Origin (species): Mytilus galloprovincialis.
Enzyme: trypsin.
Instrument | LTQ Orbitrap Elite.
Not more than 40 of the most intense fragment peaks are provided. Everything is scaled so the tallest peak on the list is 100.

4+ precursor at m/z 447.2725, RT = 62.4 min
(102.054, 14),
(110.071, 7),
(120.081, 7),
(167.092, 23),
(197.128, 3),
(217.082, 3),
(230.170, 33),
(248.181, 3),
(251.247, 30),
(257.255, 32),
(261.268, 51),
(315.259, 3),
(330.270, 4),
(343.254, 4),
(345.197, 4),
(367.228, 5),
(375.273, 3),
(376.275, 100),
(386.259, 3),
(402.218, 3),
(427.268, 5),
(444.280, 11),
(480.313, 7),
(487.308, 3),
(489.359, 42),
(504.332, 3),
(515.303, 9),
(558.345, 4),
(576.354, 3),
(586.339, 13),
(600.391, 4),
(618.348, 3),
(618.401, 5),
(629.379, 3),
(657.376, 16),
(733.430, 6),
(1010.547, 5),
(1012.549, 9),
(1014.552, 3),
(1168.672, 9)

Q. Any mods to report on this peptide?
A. Yes, this peptide has a TMT 6/10/11-plex tag on the N-terminus, a TMT 6/10/11-plex tag on K2 and a TMT 6/10/11-plex tag on K9.

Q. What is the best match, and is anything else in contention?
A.
1) [TMT6plex]-HK[TMT6plex]EVTDELK[TMT6plex] 0.99

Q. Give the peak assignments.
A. 102.05 -> E immonium; 110.07 -> H immonium; 230.17 -> intact tag; 367.23 -> b1; 376.28 -> y1; 427.27 -> b3++; 489.36 -> y2; 600.39 -> y3-H2O; 618.40 -> y3; 733.43 -> y4; 1168.67 -> b6